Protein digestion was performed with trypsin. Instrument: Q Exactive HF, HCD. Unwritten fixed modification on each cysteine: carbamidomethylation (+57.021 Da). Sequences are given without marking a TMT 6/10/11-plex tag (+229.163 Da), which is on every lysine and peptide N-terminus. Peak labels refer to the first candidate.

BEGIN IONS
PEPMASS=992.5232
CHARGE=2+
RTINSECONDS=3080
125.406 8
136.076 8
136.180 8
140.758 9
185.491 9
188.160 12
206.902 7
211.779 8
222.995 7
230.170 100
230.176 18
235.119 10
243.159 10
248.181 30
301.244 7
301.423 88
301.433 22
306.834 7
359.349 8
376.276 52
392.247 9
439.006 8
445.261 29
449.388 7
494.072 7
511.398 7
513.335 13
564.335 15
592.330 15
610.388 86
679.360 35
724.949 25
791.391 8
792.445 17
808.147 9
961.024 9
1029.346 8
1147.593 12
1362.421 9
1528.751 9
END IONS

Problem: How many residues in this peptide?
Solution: Number of residues: 13.

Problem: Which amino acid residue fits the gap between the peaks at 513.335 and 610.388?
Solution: The difference is 97.053, which corresponds to proline (P), residue mass 97.053.

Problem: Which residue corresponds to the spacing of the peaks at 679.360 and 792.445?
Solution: Delta = 113.085; match: leucine or isoleucine (L/I) (residue mass 113.084).

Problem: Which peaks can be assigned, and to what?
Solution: y1 +K 376.28, y2 +H 513.34, y3 +P 610.39, b2 +SQ 445.26, b3 +F 592.33, b4 +S 679.36, b5 +L 792.45, b9-CH4SO 1147.59, a3 564.34, Y immonium 136.08, intact tag 230.17

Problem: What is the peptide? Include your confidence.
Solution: SQFSLTNGM[+15.9949]YPHK
Estimated confidence: 99%

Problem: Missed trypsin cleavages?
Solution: None.

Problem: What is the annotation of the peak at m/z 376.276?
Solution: m/z 376.276 represents y1, namely the last residue (K), charge 1+.

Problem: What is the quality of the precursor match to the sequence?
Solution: theoretical_mz=992.5218; error=+1.4 ppm.